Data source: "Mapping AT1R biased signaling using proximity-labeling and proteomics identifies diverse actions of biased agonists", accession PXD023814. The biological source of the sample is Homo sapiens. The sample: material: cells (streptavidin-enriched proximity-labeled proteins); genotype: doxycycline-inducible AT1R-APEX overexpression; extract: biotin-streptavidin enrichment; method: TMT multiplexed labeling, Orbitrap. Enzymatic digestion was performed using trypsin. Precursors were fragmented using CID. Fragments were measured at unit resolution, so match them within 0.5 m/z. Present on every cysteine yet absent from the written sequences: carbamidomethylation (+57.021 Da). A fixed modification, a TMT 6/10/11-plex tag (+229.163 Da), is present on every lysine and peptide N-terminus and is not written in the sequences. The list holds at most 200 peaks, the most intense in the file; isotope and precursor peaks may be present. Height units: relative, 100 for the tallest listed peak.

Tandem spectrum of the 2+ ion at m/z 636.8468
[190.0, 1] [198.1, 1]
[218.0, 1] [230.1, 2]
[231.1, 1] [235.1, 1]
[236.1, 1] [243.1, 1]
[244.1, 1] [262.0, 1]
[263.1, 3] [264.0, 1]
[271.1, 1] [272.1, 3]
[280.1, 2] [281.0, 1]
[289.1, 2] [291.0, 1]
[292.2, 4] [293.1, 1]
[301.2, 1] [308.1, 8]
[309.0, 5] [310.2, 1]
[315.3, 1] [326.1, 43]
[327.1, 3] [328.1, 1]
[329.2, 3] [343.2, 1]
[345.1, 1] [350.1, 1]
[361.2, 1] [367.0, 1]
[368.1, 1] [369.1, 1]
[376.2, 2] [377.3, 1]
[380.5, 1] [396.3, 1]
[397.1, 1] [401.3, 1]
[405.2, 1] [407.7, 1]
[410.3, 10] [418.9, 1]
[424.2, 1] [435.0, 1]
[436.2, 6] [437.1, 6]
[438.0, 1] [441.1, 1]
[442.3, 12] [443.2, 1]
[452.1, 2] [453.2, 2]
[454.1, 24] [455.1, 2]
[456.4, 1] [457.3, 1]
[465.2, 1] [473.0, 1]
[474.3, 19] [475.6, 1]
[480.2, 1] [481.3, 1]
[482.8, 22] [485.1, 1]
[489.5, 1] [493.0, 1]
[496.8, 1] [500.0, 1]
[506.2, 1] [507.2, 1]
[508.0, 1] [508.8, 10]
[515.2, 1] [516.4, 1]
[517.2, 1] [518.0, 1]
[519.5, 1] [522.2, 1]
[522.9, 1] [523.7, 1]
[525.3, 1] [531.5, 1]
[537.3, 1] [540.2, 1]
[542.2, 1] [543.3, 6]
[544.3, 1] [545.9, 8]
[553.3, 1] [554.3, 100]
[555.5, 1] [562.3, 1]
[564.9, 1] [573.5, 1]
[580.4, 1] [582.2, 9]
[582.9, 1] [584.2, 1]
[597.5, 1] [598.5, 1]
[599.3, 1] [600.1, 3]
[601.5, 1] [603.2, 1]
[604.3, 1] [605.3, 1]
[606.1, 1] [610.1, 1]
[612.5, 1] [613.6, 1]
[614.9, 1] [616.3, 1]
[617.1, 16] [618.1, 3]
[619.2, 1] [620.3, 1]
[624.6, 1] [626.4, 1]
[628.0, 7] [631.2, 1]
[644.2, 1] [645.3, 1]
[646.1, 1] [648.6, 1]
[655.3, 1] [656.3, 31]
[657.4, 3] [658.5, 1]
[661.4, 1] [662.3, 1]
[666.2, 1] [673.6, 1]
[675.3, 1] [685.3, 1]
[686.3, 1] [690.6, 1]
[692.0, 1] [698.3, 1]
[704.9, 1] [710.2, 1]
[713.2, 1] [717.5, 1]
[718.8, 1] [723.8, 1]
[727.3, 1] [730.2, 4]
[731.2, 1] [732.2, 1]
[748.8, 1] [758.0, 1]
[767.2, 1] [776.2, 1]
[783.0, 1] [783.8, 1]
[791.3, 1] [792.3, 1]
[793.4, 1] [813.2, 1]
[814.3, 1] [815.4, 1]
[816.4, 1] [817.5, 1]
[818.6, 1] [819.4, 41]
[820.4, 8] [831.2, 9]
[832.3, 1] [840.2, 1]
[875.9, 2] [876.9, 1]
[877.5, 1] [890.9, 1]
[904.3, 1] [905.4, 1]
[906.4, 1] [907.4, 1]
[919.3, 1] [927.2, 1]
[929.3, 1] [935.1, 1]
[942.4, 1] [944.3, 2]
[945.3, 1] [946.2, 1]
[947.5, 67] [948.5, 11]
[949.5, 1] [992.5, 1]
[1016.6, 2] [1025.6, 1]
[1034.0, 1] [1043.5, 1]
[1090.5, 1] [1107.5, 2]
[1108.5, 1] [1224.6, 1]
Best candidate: VITLYQCF
Conf.: confident
Modified residues: only the fixed ones | Error: +0.3 ppm | Explained intensity: 52% | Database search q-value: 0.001 | Order taken from the database: none
Ion assignments: 308.1 is y_2-18 | 326.1 is y_2 | 329.2 is b_1 | 436.2 is y_3-18 | 442.3 is b_2 | 443.2 is b_2+i | 454.1 is y_3 | 455.1 is y_3+i | 543.3 is b_3 | 544.3 is b_3+i | 600.1 is y_4-17 | 617.1 is y_4 | 618.1 is y_4+i | 628.0 is prec-18(2+) | 656.3 is b_4 | 657.4 is b_4+i | 730.2 is y_5 | 731.2 is y_5+i | 819.4 is b_5 | 820.4 is b_5+i | 831.2 is y_6 | 832.3 is y_6+i | 944.3 is y_7 | 945.3 is y_7+i | 947.5 is b_6 | 948.5 is b_6+i | 1107.5 is b_7 | 1108.5 is b_7+i